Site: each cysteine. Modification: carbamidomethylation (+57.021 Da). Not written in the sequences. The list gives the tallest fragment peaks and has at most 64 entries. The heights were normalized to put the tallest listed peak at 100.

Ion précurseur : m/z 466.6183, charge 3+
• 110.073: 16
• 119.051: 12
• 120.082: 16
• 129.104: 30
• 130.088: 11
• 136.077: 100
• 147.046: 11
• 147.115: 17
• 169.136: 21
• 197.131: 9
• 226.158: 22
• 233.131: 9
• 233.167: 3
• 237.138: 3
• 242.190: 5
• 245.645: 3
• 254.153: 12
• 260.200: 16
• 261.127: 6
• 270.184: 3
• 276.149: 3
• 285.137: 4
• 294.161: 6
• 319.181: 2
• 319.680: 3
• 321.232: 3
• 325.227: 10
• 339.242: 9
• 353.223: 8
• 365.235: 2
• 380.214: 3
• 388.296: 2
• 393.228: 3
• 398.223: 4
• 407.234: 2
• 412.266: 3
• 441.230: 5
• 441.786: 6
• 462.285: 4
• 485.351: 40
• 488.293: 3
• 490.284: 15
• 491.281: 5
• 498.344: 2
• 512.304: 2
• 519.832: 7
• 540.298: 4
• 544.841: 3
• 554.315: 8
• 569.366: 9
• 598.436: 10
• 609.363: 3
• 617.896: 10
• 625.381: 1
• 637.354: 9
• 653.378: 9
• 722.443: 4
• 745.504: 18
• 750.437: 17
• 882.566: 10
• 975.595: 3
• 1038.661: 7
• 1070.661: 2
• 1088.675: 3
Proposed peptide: YPVGVHFLPKKL (very high)
Molecular formula: C70H108N16O14; Explained intensity: 69%; Neutral mass: 1396.833 Da; Order taken from the database: G4-V5, K11-L12
Assignments:
y2: 260.200
y3: 388.296
y4: 485.351
y5: 598.436
y6: 745.504
y7: 882.566
y7(2+): 441.786
y9: 1038.661
y9(2+): 519.832
y10(2+): 569.366
y11(2+): 617.896
y11(3+): 412.266
b2: 261.127
y2-H2O: 242.190
a2: 233.131
internal PV-CO: 169.136
internal PV: 197.131
internal PK: 226.158
internal VH: 237.138
internal PVG: 254.153
internal HF: 285.137
internal GVH: 294.161
internal LPK: 339.242
internal PVGV: 353.223
internal VGVH: 393.228
internal HFL: 398.223
internal GVHF: 441.230
internal PVGVH: 490.284
internal PVGVHF: 637.354
imm. H: 110.073
imm. F: 120.082
imm. Y: 136.077

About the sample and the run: This sample is of Homo sapiens origin. These are HCD spectra.